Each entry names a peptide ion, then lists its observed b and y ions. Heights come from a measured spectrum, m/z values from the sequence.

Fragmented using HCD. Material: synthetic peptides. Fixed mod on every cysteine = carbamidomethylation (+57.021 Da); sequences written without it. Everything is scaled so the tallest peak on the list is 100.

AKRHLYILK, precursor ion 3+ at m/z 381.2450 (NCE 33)
```text
147.113 = 100 "y1"
187.144 = 2 "y3^2"
200.139 = 7 "b2"
247.153 = 16 "b4^2"
260.197 = 44 "y2"
303.695 = 23 "b5^2"
356.240 = 19 "b3"
373.281 = 17 "y3"
385.227 = 78 "b6^2"
441.769 = 31 "b7^2"
471.798 = 3 "y7^2"
493.299 = 27 "b4"
498.311 = 4 "b8^2"
535.845 = 2 "y8^2"
536.344 = 22 "y4"
606.383 = 21 "b5"
649.428 = 4 "y5"
769.447 = 43 "b6"
882.531 = 11 "b7"
```

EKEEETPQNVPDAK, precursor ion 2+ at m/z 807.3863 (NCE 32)
```text
147.113 = 7 "y1"
218.150 = 39 "y2"
258.145 = 8 "b2"
333.177 = 6 "y3"
387.187 = 17 "b3"
430.230 = 100 "y4"
434.730 = 1 "y8^2"
516.230 = 5 "b4"
529.298 = 10 "y5"
643.341 = 8 "y6"
645.273 = 6 "b5"
742.865 = 6 "y13^2"
746.320 = 8 "b6"
771.400 = 2 "y7"
868.452 = 53 "y8"
969.500 = 18 "y9"
971.432 = 2 "b8"
1085.475 = 3 "b9"
1098.543 = 9 "y10"
1184.543 = 9 "b10"
1227.585 = 10 "y11"
1356.628 = 13 "y12"
1396.623 = 4 "b12"
```

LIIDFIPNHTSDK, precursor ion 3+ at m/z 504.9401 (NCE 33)
```text
147.113 = 3 "y1"
227.175 = 24 "b2"
262.140 = 1 "y2"
399.691 = 20 "y7^2"
450.219 = 9 "y4"
456.233 = 4 "y8^2"
529.767 = 2 "y9^2"
587.278 = 12 "y5"
643.822 = 3 "y11^2"
701.321 = 4 "y6"
798.374 = 100 "y7"
911.458 = 7 "y8"
1058.526 = 6 "y9"
1173.553 = 7 "y10"
```

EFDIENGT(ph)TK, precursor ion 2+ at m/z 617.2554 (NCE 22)
```text
147.113 = 18 "y1"
277.118 = 15 "b2"
392.145 = 15 "b3"
421.686 = 8 "y7^2"
479.200 = 6 "y8^2"
486.196 = 21 "y4"
552.734 = 8 "y9^2"
600.239 = 62 "y5"
634.272 = 11 "b5"
729.281 = 100 "y6"
842.366 = 28 "y7"
957.392 = 69 "y8"
```

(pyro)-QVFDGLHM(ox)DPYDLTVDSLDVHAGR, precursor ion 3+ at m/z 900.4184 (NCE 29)
```text
175.119 = 6 "y1"
211.108 = 2 "b2"
220.622 = 8 "y4^2"
232.140 = 11 "y2"
270.156 = 6 "y5^2"
303.178 = 19 "y3"
327.670 = 5 "y6^2"
358.176 = 6 "b3"
384.212 = 4 "y7^2"
427.728 = 14 "y8^2"
440.236 = 27 "y4"
473.203 = 8 "b4"
485.241 = 10 "y9^2"
521.719 = 2 "b9^2"
530.225 = 14 "b5"
534.775 = 16 "y10^2"
539.305 = 33 "y5"
570.245 = 13 "b10^2"
585.299 = 12 "y11^2"
641.841 = 4 "y12^2"
643.309 = 4 "b6"
651.777 = 3 "b11^2"
654.332 = 47 "y6"
699.355 = 3 "y13^2"
709.290 = 18 "b12^2"
767.416 = 20 "y7"
780.367 = 10 "b7"
816.356 = 13 "b14^2"
829.413 = 6 "y15^2"
854.448 = 44 "y8"
886.926 = 2 "y16^2"
927.403 = 6 "b8"
960.444 = 3 "y17^2"
969.475 = 100 "y9"
1028.973 = 3 "y18^2"
1042.430 = 39 "b9"
1068.543 = 45 "y10"
1139.483 = 6 "b10"
1169.591 = 34 "y11"
1282.675 = 7 "y12"
1302.546 = 11 "b11"
1397.702 = 6 "y13"
1417.573 = 33 "b12"
1530.657 = 10 "b13"
1631.705 = 5 "b14"
1845.800 = 2 "b16"
```

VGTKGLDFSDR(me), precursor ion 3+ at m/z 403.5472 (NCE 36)
```text
157.097 = 7 "b2"
189.135 = 80 "y1"
304.162 = 9 "y2"
391.194 = 45 "y3"
476.248 = 14 "y8^2"
538.262 = 57 "y4"
653.289 = 33 "y5"
671.372 = 2 "b7"
766.373 = 17 "y6"
823.394 = 100 "y7"
951.489 = 4 "y8"
```

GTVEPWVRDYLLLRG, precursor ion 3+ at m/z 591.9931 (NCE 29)
```text
159.076 = 5 "b2"
258.145 = 2 "b3"
345.224 = 2 "y3"
387.187 = 3 "b4"
458.309 = 3 "y4"
503.296 = 3 "y8^2"
552.830 = 2 "y9^2"
571.393 = 2 "y5"
645.870 = 5 "y10^2"
694.396 = 100 "y11^2"
734.456 = 1 "y6"
758.917 = 39 "y12^2"
808.451 = 32 "y13^2"
```

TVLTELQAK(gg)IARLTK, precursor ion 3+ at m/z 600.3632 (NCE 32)
```text
147.113 = 5 "y1"
201.123 = 31 "b2"
248.160 = 3 "y2"
314.207 = 3 "b3"
361.245 = 2 "y3"
415.255 = 2 "b4"
507.825 = 2 "y8^2"
517.346 = 4 "y4"
571.854 = 5 "y9^2"
588.383 = 4 "y5"
628.396 = 12 "y10^2"
692.917 = 14 "y11^2"
701.467 = 4 "y6"
743.441 = 46 "y12^2"
799.983 = 100 "y13^2"
849.517 = 2 "y14^2"
943.605 = 6 "y7"
1014.642 = 8 "y8"
1142.700 = 5 "y9"
1255.784 = 2 "y10"
```

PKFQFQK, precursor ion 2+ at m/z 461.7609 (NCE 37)
```text
147.113 = 48 "y1"
226.155 = 58 "b2"
251.145 = 1 "b4^2"
275.171 = 32 "y2"
324.679 = 4 "b5^2"
373.223 = 29 "b3"
413.235 = 12 "y6^2"
422.240 = 86 "y3"
501.282 = 17 "b4"
550.298 = 23 "y4"
648.350 = 8 "b5"
697.367 = 100 "y5"
776.409 = 2 "b6"
825.462 = 50 "y6"
```

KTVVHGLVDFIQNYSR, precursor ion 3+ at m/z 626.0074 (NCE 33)
```text
175.119 = 36 "y1"
230.150 = 2 "b2"
262.151 = 16 "y2"
283.176 = 10 "b5^2"
311.687 = 29 "b6^2"
329.218 = 3 "b3"
334.162 = 5 "y5^2"
368.229 = 27 "b7^2"
390.704 = 4 "y6^2"
417.763 = 9 "b8^2"
425.214 = 18 "y3"
428.287 = 6 "b4"
464.238 = 1 "y7^2"
475.277 = 48 "b9^2"
539.257 = 55 "y4"
548.811 = 25 "b10^2"
565.346 = 9 "b5"
605.353 = 7 "b11^2"
622.367 = 8 "b6"
667.316 = 100 "y5"
724.868 = 8 "y12^2"
735.451 = 10 "b7"
774.402 = 2 "y13^2"
780.400 = 27 "y6"
823.936 = 1 "y14^2"
834.520 = 3 "b8"
874.460 = 4 "y15^2"
927.468 = 14 "y7"
949.547 = 13 "b9"
1042.495 = 22 "y8"
1096.615 = 16 "b10"
1141.564 = 7 "y9"
1209.699 = 3 "b11"
```

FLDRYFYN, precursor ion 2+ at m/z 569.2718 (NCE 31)
```text
133.061 = 100 "y1"
261.160 = 12 "b2"
296.124 = 41 "y2"
348.179 = 2 "b5^2"
443.193 = 3 "y3"
532.288 = 19 "b4"
695.351 = 24 "b5"
762.357 = 9 "y5"
842.420 = 93 "b6"
877.384 = 72 "y6"
990.468 = 22 "y7"
1005.483 = 64 "b7"
```

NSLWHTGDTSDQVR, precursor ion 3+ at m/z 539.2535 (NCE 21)
```text
175.119 = 2 "y1"
202.082 = 31 "b2"
259.140 = 2 "y4^2"
274.187 = 2 "y2"
302.656 = 5 "y5^2"
315.166 = 14 "b3"
353.180 = 6 "y6^2"
402.246 = 6 "y3"
456.204 = 2 "b8^2"
489.728 = 5 "y9^2"
501.246 = 7 "b4"
506.728 = 5 "b9^2"
517.273 = 18 "y4"
550.244 = 1 "b10^2"
558.257 = 18 "y10^2"
604.305 = 17 "y5"
607.757 = 1 "b11^2"
638.305 = 1 "b5"
651.297 = 87 "y11^2"
705.353 = 6 "y6"
707.839 = 100 "y12^2"
751.355 = 37 "y13^2"
820.380 = 3 "y7"
877.401 = 3 "y8"
911.401 = 2 "b8"
978.449 = 4 "y9"
```